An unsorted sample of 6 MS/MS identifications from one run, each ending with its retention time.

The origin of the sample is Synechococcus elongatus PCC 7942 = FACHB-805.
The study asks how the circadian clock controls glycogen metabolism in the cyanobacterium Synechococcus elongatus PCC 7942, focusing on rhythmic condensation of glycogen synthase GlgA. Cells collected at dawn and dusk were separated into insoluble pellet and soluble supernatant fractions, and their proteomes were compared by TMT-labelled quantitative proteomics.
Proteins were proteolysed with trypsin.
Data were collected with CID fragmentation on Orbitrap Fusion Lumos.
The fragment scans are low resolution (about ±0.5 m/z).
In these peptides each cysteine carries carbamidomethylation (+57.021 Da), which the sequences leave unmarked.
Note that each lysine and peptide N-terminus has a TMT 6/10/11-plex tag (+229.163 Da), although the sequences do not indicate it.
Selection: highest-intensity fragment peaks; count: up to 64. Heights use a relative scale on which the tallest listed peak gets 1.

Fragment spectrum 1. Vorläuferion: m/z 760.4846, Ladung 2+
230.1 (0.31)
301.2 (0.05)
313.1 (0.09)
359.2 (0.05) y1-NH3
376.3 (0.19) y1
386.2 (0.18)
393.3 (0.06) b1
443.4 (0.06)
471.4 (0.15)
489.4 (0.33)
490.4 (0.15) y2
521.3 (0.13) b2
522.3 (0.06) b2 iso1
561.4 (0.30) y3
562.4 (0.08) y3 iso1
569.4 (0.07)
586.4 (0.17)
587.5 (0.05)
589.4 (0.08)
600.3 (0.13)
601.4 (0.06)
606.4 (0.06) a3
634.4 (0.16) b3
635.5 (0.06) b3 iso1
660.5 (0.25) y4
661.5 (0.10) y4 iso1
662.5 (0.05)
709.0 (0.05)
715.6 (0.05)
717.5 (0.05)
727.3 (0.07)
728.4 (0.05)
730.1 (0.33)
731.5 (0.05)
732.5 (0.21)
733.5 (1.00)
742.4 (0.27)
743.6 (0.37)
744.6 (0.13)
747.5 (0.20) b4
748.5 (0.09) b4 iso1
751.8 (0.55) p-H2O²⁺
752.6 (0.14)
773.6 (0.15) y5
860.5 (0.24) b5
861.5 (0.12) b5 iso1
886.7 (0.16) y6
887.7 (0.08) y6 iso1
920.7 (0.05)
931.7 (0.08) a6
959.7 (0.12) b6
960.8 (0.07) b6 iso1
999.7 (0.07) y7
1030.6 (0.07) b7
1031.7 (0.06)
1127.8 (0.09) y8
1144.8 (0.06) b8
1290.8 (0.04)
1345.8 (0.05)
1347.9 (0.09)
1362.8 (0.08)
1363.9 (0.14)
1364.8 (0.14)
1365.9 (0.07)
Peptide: YQILIVANK, very strong
Recorded at 76.7 min

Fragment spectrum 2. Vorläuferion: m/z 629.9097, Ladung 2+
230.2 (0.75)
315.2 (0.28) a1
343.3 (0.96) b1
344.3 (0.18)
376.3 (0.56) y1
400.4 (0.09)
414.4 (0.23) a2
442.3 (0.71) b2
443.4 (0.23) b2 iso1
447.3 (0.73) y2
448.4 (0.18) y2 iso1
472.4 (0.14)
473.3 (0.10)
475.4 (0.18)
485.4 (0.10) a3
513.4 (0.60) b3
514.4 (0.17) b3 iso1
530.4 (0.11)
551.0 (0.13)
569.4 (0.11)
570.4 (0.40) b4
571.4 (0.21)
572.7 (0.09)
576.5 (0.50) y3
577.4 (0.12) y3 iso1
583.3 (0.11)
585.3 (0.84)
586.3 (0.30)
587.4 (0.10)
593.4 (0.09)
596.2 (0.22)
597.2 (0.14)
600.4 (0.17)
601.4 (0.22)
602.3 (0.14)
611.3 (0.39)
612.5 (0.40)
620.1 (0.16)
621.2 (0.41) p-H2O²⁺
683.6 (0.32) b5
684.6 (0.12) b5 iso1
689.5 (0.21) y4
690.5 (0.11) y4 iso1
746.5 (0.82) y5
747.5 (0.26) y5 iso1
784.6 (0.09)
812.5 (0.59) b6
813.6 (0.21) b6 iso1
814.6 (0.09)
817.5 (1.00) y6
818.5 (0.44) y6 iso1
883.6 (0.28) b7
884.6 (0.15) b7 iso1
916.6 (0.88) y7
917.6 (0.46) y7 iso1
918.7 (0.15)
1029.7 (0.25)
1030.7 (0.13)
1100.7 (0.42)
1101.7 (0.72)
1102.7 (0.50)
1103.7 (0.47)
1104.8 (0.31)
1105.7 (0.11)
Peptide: LVAGLEAK, very strong
Recorded at 71.0 min

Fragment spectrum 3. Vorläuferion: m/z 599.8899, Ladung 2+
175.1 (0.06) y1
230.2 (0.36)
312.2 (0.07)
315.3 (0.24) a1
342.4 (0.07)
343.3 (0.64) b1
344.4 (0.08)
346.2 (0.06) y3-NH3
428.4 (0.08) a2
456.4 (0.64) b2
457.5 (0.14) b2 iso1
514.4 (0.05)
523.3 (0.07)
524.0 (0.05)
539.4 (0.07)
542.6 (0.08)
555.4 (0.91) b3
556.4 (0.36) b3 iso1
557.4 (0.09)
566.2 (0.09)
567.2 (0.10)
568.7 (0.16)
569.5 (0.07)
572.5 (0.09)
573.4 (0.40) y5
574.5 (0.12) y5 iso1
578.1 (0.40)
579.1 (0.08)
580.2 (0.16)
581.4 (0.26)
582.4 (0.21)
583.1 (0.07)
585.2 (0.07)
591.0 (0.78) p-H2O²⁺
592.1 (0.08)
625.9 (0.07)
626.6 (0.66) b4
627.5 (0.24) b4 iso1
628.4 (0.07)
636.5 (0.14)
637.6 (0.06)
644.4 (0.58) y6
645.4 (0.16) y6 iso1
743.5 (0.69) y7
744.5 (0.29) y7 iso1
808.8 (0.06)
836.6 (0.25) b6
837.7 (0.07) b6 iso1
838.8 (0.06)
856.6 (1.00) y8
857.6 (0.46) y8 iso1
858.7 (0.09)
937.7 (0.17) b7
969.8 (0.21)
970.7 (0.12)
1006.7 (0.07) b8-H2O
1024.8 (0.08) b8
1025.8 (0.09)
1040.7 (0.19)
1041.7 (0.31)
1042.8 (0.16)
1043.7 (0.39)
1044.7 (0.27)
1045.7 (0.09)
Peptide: LLVAPLTSR, very strong
Recorded at 75.0 min

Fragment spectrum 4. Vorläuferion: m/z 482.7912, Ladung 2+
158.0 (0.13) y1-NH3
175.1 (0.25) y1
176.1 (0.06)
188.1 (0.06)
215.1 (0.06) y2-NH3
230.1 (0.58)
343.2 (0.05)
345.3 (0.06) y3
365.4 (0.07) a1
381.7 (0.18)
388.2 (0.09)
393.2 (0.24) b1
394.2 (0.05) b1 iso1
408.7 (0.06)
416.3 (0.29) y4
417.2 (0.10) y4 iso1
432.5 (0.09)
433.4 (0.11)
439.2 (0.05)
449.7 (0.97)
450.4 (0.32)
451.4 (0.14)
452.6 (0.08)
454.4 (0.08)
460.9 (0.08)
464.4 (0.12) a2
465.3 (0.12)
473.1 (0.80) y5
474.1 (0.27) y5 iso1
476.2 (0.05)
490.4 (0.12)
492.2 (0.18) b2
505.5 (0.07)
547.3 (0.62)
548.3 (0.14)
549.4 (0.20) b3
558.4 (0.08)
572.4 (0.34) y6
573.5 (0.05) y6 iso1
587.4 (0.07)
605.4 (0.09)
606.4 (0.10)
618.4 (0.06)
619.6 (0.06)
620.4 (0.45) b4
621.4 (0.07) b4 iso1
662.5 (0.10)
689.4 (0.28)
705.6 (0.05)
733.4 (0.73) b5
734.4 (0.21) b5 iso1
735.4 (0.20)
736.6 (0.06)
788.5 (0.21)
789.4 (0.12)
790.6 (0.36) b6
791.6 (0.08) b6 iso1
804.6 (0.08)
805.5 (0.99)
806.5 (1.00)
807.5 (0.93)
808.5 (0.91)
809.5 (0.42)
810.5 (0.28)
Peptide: YVGALGR, very strong
Recorded at 61.3 min

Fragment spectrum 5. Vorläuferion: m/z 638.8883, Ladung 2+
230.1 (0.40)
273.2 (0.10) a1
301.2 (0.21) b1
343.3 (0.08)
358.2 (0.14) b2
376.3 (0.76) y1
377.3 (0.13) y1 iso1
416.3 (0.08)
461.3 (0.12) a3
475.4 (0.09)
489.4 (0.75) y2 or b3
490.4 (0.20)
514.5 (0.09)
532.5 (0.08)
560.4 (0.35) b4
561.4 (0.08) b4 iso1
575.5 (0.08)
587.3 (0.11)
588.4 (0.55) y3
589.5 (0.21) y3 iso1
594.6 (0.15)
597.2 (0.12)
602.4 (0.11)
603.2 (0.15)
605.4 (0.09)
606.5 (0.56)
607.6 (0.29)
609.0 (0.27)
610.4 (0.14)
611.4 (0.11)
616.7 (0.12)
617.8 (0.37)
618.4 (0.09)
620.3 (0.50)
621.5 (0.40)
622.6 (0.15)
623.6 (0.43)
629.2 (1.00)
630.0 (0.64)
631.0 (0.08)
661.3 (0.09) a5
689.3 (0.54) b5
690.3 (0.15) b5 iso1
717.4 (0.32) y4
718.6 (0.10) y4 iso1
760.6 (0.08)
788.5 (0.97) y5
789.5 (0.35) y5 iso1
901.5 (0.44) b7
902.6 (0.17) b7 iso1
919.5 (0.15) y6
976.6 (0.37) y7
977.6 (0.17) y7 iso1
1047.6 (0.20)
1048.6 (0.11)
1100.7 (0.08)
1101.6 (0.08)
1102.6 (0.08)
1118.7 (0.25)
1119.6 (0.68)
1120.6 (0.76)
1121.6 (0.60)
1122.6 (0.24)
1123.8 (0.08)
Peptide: AGMAEVIK, very strong
Recorded at 66.8 min

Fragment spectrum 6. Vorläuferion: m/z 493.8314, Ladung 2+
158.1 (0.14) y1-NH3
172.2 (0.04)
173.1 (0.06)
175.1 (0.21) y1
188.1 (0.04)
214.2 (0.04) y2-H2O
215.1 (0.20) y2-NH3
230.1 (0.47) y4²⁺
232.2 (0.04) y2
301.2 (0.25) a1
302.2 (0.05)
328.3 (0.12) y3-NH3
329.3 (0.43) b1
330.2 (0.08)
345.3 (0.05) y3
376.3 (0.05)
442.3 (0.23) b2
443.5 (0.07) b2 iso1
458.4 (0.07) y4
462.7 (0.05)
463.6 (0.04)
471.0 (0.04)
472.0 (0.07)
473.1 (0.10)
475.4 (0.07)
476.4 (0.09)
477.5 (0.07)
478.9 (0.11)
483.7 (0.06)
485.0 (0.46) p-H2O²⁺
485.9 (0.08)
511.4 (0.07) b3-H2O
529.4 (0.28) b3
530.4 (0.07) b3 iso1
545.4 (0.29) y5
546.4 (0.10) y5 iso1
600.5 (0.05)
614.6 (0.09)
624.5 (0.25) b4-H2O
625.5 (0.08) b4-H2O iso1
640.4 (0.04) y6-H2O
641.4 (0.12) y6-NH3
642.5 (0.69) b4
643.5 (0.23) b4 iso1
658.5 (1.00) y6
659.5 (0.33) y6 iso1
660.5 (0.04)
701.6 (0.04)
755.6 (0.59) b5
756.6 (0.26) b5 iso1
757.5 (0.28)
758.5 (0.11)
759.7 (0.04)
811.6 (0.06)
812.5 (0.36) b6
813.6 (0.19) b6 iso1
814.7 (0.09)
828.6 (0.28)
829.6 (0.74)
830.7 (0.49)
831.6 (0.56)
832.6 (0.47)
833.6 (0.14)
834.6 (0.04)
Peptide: VISIIGR, very strong
Recorded at 71.6 min